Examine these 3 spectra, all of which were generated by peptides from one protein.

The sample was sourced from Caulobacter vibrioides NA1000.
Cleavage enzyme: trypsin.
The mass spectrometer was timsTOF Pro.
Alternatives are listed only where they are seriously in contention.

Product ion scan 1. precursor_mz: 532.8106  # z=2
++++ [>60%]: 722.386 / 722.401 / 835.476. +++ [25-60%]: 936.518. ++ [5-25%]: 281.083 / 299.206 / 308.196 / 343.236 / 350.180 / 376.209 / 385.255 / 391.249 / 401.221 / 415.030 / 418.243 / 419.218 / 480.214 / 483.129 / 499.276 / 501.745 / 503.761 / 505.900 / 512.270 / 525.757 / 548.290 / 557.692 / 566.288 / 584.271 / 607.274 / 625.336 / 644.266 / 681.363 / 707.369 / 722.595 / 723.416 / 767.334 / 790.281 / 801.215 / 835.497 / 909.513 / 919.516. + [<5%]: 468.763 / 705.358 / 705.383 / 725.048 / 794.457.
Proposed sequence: KTLPALHER
Match probability: 95%
Peak assignments:
625.336,y_5
722.401,y_6 +P
835.476,y_7 +L
418.243,y_7²⁺
936.518,y_8 +T
468.763,y_8²⁺
343.236,b_3 +KTL
705.358,y_6-NH3
919.516,y_8-NH3

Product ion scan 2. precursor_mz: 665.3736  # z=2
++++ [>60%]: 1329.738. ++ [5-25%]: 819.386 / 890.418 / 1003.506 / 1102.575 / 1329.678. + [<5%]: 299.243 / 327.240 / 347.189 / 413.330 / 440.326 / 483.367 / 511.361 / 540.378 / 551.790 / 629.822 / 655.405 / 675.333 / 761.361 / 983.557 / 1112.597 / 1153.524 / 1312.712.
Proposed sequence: KVVIAGSGEAAEAK
Match probability: 99%
Peak assignments:
347.189,y_3 +EAK
675.333,y_7
819.386,y_9 +GS
890.418,y_10 +A
1003.506,y_11 +I
1102.575,y_12 +V
551.790,y_12²⁺
327.240,b_3 +KVV
440.326,b_4 +I
511.361,b_5 +A
983.557,b_11
1112.597,b_12 +E
299.243,a_3
483.367,a_5
1329.738,p

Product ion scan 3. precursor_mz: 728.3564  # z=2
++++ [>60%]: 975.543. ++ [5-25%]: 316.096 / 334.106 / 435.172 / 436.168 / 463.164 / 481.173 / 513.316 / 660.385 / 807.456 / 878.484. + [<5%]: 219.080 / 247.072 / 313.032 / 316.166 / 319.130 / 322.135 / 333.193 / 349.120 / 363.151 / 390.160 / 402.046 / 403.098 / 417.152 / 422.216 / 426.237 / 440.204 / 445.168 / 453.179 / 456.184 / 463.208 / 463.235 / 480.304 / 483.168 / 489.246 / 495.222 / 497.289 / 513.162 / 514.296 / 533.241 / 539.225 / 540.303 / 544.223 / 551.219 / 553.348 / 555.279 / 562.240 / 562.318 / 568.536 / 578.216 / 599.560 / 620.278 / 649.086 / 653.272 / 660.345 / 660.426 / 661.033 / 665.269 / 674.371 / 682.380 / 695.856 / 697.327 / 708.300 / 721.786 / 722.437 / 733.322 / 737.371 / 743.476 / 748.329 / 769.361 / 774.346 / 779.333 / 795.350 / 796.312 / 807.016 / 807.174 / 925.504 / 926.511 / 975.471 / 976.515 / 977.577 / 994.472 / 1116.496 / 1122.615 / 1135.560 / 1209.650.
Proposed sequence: MDSFPAFFPLAGR
Match probability: 99%
Peak assignments:
513.316,y_5
660.385,y_6 +F
807.456,y_7 +F
878.484,y_8 +A
975.543,y_9 +P
1122.615,y_10 +F
1209.650,y_11 +S
247.072,b_2 +MD
334.106,b_3 +S
481.173,b_4 +F
316.096,b_3-H2O
463.164,b_4-H2O
219.080,a_2
453.179,a_4
316.166,internal FPA
463.235,internal FPAF

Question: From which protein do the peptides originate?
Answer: precorrin-2 dehydrogenase (CCNA_00024, A0A0H3C2J6).

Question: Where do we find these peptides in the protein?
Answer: MDSFPAFFPLAGR (1-13), KVVIAGSGEAAEAK (14-27), KTLPALHER (149-157).

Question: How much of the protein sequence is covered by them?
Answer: 36 of 296 residues, which is 12%.